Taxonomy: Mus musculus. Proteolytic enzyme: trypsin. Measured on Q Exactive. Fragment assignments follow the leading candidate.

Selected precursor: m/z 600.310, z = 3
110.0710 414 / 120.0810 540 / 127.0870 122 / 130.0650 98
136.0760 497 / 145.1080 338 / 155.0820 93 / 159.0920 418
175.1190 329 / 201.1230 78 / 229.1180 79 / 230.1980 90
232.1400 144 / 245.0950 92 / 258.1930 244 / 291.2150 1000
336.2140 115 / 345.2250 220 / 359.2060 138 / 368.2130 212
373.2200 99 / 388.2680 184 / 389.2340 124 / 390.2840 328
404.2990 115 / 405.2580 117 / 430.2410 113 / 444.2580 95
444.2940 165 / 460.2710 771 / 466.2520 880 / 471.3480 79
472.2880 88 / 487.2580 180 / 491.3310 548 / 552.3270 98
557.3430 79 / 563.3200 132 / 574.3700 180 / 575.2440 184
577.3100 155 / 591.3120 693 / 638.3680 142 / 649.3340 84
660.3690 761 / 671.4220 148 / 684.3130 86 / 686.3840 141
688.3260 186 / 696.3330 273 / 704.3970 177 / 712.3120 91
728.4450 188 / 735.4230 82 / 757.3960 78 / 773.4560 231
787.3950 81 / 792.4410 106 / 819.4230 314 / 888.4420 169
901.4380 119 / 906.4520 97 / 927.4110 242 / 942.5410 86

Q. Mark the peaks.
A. y(1) (175.1190) | y(4) (466.2520) | y(8) (927.4110) | b(1) (232.1400) | b(2) (345.2250) | b(3) (444.2940) | b(5) (660.3690) | b(6) (773.4560) | imm H (110.0710) | tag ion (145.1080)

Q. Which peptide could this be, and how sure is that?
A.
* [iTRAQ4plex]-SIVTDLVSQMDPHGR - high